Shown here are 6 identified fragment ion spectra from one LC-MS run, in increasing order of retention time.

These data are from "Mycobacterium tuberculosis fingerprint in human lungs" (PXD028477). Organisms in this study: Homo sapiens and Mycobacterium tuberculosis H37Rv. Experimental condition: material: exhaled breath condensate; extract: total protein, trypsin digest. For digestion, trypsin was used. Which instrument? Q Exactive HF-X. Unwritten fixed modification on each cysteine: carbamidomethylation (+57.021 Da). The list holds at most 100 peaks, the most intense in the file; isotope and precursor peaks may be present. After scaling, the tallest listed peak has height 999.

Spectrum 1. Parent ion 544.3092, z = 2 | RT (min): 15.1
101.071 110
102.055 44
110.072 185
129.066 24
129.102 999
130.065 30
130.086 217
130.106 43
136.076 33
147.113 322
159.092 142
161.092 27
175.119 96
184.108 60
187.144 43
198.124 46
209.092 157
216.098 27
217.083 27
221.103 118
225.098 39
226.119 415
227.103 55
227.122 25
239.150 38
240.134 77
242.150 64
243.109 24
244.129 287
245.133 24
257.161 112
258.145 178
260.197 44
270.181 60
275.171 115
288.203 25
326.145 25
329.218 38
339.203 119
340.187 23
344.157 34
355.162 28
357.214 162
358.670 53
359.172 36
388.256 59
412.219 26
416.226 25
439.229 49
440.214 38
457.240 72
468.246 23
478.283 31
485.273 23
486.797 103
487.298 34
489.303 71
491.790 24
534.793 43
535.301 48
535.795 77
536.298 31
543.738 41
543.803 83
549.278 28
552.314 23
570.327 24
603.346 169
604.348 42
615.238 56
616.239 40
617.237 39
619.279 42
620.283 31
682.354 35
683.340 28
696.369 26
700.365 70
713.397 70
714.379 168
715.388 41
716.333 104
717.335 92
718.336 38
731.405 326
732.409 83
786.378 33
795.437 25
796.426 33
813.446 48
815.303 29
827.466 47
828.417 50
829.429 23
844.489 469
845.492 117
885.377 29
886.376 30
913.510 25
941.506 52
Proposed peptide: DKIQNTLQK, probability 0.99
Matched intensity: 70%
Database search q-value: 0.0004
Protein: Coagulation factor XI (F11, P03951)
Position in protein: 526-534
Organism: Homo sapiens
Assignments: 101.07 [Imm-Q]; 129.10 [y1-H2O]; 130.09 [y1-NH3]; 130.11 [y1-H2O iso1]; 147.11 [y1]; 216.10 [internal NT]; 226.12 [b2-H2O]; 227.10 [b2-NH3]; 227.12 [b2-H2O iso1]; 242.15 [internal IQ]; 243.11 [internal QN]; 244.13 [b2]; 245.13 [b2 iso1]; 257.16 [y2-H2O]; 258.15 [y2-NH3]; 275.17 [y2]; 326.15 [internal QNT-H2O]; 329.22 [a3]; 339.20 [b3-H2O]; 340.19 [b3-NH3]; 344.16 [internal QNT]; 357.21 [b3]; 388.26 [y3]; 457.24 [internal IQNT]; 468.25 [b4-NH3]; 478.28 [y8-NH3^2]; 485.27 [b4]; 486.80 [y8^2]; 487.30 [y8^2 iso1]; 489.30 [y4]; 535.30 [p-H2O^2]; 535.80 [p-NH3^2]; 536.30 [p-NH3^2 iso1]; 603.35 [y5]; 604.35 [y5 iso1]; 682.35 [b6-H2O]; 683.34 [b6-NH3]; 700.37 [b6]; 713.40 [y6-H2O]; 714.38 [y6-NH3]; 715.39 [y6-NH3 iso1]; 731.41 [y6]; 732.41 [y6 iso1]; 795.44 [b7-H2O]; 796.43 [b7-NH3]; 813.45 [b7]; 827.47 [y7-NH3]; 844.49 [y7]; 845.49 [y7 iso1]; 913.51 [a8]; 941.51 [b8]

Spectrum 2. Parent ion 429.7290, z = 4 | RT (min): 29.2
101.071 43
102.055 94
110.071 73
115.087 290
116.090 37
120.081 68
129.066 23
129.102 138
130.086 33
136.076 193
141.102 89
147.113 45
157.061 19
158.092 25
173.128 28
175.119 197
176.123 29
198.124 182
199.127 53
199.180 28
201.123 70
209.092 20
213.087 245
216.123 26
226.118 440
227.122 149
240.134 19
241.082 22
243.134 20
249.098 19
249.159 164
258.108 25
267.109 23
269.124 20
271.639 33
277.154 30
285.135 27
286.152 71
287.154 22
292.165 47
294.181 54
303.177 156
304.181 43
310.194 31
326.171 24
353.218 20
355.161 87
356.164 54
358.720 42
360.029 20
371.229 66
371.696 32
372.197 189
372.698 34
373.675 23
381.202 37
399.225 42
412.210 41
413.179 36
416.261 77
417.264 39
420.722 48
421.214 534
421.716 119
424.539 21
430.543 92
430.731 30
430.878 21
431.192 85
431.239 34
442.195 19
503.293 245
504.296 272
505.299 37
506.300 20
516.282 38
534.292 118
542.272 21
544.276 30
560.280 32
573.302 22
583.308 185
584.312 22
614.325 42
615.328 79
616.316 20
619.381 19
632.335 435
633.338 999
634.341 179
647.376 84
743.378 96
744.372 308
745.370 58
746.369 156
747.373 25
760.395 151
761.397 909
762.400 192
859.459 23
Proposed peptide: LYKELPDPQESIQR, probability 0.99
Matched intensity: 26%
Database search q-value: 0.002
Protein: Serotransferrin (TF, Q29443)
Position in protein: 153-166
Organism: Bos taurus
Assignments: 101.07 [Imm-Q]; 102.06 [Imm-E]; 136.08 [Imm-Y]; 158.09 [y1-NH3]; 175.12 [y1]; 176.12 [y1 iso1]; 249.16 [a2]; 277.15 [b2]; 286.15 [y2-NH3]; 287.15 [y2-NH3 iso1]; 303.18 [y2]; 304.18 [y2 iso1]; 326.17 [internal LPD]; 353.22 [internal KEL-H2O]; 355.16 [internal PQE]; 371.23 [internal KEL]; 371.70 [y6-H2O^2]; 416.26 [y3]; 417.26 [y3 iso1]; 442.20 [internal PQES]; 503.29 [y4]; 506.30 [a4]; 516.28 [b4-H2O]; 534.29 [b4]; 614.33 [y5-H2O]; 619.38 [a5]; 632.34 [y5]; 647.38 [b5]; 760.40 [y6]; 859.46 [b7]

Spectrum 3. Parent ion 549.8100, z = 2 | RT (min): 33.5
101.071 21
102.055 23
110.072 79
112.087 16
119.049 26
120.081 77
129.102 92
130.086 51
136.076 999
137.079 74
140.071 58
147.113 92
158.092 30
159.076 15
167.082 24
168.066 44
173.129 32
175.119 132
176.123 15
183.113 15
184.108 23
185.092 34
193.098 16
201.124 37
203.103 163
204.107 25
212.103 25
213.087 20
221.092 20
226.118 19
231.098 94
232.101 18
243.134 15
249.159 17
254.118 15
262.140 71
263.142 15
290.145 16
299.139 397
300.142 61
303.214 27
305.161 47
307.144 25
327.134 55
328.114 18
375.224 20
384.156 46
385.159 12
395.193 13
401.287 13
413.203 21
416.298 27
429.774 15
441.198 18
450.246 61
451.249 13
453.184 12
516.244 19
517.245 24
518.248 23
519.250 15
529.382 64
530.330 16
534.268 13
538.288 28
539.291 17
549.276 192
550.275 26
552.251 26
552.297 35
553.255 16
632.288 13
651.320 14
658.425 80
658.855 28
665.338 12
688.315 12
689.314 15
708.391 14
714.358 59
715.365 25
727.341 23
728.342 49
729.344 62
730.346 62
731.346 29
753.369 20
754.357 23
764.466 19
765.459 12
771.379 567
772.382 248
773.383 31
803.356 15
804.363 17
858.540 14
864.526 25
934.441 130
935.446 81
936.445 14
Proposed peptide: [-17.0265]-QESLELIRK, probability 0.90
Matched intensity: 11%
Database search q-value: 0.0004
Protein: Complement C3 (C3, Q2UVX4)
Position in protein: 1042-1050
Organism: Bos taurus
Assignments: 101.07 [Imm-Q]; 102.06 [Imm-E]; 112.09 [Imm-R-NH3]; 129.10 [y1-H2O]; 130.09 [y1-NH3]; 147.11 [y1]; 213.09 [a2]; 303.21 [y2]; 328.11 [b3]; 413.20 [a4]; 416.30 [y3]; 429.77 [y7^2]; 441.20 [b4]; 529.38 [y4]; 658.43 [y5]; 858.54 [y7]
Likely co-fragmented peptide: YYGYTGAFR, charge 2, m/z 549.25; its peaks: 175.12 [y1]; 327.13 [b2]; 384.16 [b3]; 450.25 [y4]; 714.36 [y6]; 771.38 [y7]; 934.44 [y8]

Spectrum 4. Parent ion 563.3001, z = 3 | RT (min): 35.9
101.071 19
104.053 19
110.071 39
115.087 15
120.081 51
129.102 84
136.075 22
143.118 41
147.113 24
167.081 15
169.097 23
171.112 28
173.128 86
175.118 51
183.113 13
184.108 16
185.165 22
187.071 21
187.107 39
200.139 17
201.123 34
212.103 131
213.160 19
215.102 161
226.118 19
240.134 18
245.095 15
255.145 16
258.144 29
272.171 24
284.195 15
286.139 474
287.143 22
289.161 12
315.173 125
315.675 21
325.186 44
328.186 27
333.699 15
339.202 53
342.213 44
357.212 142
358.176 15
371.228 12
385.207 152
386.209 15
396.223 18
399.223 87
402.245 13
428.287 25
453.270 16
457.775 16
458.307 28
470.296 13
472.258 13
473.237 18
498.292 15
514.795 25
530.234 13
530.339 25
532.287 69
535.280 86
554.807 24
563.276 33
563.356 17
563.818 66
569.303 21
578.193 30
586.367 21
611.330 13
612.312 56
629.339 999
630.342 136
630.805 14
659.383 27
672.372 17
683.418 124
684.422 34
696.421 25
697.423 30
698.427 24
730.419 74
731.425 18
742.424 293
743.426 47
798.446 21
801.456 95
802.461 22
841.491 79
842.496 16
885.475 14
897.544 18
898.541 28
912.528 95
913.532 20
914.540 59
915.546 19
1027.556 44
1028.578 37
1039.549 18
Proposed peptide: TVKVPM[+15.9949]MSDPQAVLR, probability 0.90
Matched intensity: 10%
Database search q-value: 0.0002
Protein: Pigment epithelium-derived factor (SERPINF1, Q95121)
Position in protein: 236-250
Organism: Bos taurus
Assignments: 101.07 [Imm-Q]; 104.05 [Imm-M]; 173.13 [a2]; 175.12 [y1]; 183.11 [b2-H2O]; 201.12 [b2]; 333.70 [y6-NH3^2]; 342.21 [y6^2]; 428.29 [b4]; 458.31 [y4]; 586.37 [y5]; 630.81 [y11^2]; 672.37 [b6]; 683.42 [y6]; 684.42 [y6 iso1]; 798.45 [y7]; 885.48 [y8]
Likely co-fragmented peptide: VDAVIPPYPR, charge 2, m/z 563.82; its peaks: 215.10 [b2]; 272.17 [y2]; 286.14 [b3]; 385.21 [b4]; 498.29 [b5]; 532.29 [y4]; 629.34 [y5]; 742.42 [y6]; 841.49 [y7]; 912.53 [y8]; 1027.56 [y9]

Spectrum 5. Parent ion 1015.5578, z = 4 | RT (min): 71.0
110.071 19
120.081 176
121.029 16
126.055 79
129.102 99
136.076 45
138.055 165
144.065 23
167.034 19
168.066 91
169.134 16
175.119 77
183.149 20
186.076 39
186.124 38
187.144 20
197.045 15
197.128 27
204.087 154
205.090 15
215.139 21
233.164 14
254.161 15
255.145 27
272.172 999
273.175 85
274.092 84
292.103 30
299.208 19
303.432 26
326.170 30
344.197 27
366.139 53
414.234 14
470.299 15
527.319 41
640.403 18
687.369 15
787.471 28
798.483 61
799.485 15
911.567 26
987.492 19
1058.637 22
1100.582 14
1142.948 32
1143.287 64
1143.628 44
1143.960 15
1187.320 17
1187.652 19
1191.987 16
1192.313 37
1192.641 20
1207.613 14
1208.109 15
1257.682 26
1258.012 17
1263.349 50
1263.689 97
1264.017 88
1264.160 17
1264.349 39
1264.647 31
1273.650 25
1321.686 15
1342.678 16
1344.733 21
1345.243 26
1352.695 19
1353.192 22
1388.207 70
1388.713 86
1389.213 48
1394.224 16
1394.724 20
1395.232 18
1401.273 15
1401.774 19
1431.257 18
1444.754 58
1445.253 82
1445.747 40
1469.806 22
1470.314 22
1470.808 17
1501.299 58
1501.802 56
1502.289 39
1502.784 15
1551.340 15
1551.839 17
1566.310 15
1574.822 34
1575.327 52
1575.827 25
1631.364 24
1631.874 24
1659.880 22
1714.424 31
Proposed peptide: LTFPLDYHLNQPFIFVLRDTDTGALLFIGKILDPR, probability 0.90
Matched intensity: 64%
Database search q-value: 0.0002
Assignments: 110.07 [Imm-H]; 120.08 [Imm-F]; 136.08 [Imm-Y]; 175.12 [y1]; 186.12 [internal GK]; 187.14 [a2]; 197.13 [b2-H2O]; 215.14 [b2]; 254.16 [y2-H2O]; 255.15 [y2-NH3]; 272.17 [y2]; 273.18 [y2 iso1]; 299.21 [internal IGK]; 326.17 [internal PLD]; 344.20 [b3-H2O]; 470.30 [internal KILD]; 687.37 [b6]; 798.48 [y7]; 799.49 [y7 iso1]; 911.57 [y8]; 987.49 [b8]; 1058.64 [y9]; 1100.58 [b9]; 1187.32 [b31^3]; 1187.65 [b31^3 iso1]; 1207.61 [b20-NH3^2]; 1208.11 [b20-NH3^2 iso1]; 1263.35 [b33^3]; 1263.69 [b33^3 iso1]; 1264.02 [b33^3 iso2]; 1264.35 [b33^3 iso3]; 1264.65 [b21-H2O^2]; 1273.65 [b21^2]; 1342.68 [b11]; 1352.70 [b23^2]; 1353.19 [b23^2 iso1]; 1388.21 [b24^2]; 1388.71 [b24^2 iso1]; 1389.21 [b24^2 iso2]; 1444.75 [b25^2]; 1445.25 [b25^2 iso1]; 1445.75 [b25^2 iso2]; 1501.30 [b26^2]; 1501.80 [b26^2 iso1]; 1566.31 [b27-NH3^2]; 1574.82 [b27^2]; 1575.33 [b27^2 iso1]; 1575.83 [b27^2 iso2]; 1631.36 [b28^2]; 1631.87 [b28^2 iso1]; 1659.88 [b29^2]

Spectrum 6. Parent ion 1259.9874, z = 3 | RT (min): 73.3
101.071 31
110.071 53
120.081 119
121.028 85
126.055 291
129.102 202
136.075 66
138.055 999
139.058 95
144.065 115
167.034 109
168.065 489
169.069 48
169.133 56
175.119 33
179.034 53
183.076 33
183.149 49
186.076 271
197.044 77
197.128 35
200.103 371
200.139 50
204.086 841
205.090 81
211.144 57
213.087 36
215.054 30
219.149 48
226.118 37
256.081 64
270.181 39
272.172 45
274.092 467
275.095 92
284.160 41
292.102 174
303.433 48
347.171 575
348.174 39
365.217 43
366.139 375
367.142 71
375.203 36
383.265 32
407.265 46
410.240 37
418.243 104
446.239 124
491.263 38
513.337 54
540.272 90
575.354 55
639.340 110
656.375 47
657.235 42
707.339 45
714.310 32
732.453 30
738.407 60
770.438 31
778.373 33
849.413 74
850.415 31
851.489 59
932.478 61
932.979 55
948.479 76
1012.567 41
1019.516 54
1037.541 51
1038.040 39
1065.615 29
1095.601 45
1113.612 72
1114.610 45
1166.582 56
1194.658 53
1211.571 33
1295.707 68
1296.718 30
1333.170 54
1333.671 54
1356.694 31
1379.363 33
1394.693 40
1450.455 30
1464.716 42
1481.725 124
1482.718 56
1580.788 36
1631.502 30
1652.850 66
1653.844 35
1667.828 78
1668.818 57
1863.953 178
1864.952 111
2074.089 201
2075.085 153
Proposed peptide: TLAKVEQELTPDMLQEWLDELTETLLVVHMPR, probability 0.90
Matched intensity: 12%
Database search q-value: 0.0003
Protein: Antithrombin-III (SERPINC1, P41361)
Position in protein: 324-355
Organism: Bos taurus
Assignments: 101.07 [Imm-Q]; 110.07 [Imm-H]; 175.12 [y1]; 197.13 [b2-H2O]; 272.17 [y2]; 513.34 [b5]; 540.27 [y4]; 639.34 [y5]; 738.41 [y6]; 770.44 [b7]; 851.49 [y7]; 1012.57 [b9]; 1065.62 [y9]; 1095.60 [b10-H2O]; 1113.61 [b10]; 1114.61 [b10 iso1]; 1194.66 [y10]; 1295.71 [y11]; 1296.72 [y11 iso1]; 1333.17 [y22^2]; 1333.67 [y22^2 iso1]; 1652.85 [y14]; 1653.84 [y14 iso1]
Likely co-fragmented peptide: AQFVPLPVSVSVEFAVAATDCIAK, charge 2, m/z 1260.17; its peaks: 200.10 [b2]; 347.17 [b3]; 446.24 [b4]; 491.26 [y4]; 656.38 [b6]; 707.34 [y6]; 778.37 [y7]; 849.41 [y8]; 948.48 [y9]; 1019.52 [y10]; 1166.58 [y11]; 1394.69 [y13]; 1481.73 [y14]; 1580.79 [y15]; 1667.83 [y16]; 1863.95 [y18]; 2074.09 [y20]